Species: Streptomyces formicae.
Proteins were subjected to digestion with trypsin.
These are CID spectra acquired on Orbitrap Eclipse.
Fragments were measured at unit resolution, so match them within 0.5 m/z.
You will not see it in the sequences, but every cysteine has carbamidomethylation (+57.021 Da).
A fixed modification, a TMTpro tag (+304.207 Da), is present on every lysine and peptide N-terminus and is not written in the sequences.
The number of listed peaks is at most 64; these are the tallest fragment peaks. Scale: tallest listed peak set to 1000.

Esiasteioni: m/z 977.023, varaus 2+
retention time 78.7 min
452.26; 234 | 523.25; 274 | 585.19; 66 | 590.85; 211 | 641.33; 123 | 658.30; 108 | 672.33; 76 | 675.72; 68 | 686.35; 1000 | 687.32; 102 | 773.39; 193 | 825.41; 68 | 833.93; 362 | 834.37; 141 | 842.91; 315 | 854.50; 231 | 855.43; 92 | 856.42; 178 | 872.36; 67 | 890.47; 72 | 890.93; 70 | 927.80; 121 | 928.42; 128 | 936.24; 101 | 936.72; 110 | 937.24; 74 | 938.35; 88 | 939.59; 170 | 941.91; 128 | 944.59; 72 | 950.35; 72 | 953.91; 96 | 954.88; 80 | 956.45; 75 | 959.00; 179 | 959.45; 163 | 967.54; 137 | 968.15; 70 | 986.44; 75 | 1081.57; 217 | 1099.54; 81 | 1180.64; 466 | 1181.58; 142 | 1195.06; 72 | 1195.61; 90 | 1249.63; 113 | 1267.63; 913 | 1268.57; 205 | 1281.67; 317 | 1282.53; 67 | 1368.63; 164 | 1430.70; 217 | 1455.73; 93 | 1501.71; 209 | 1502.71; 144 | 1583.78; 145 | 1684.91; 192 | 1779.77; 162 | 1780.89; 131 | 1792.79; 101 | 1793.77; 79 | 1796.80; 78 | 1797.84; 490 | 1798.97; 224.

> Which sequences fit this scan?
1. FAYPAINVTSSQTLH, 0.99

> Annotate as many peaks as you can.
452.26 (b1), 523.25 (b2), 585.19 (y5), 658.30 (a3), 672.33 (y6), 686.35 (b3), 687.32 (b3 isotope), 773.39 (y7), 854.50 (b5), 872.36 (y8), 939.59 (a6), 967.54 (b6), 968.15 (parent-H2O²⁺), 986.44 (y9), 1081.57 (b7), 1099.54 (y10), 1180.64 (b8), 1181.58 (b8 isotope), 1249.63 (y12-H2O), 1267.63 (y12), 1268.57 (y12 isotope), 1281.67 (b9), 1282.53 (b9 isotope), 1368.63 (b10), 1430.70 (y13), 1455.73 (b11), 1501.71 (y14), 1502.71 (y14 isotope), 1583.78 (b12), 1684.91 (b13), 1797.84 (b14), 1798.97 (b14 isotope)

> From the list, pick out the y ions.
y5, y6, y7, y8, y9, y10, y12, y13 and y14.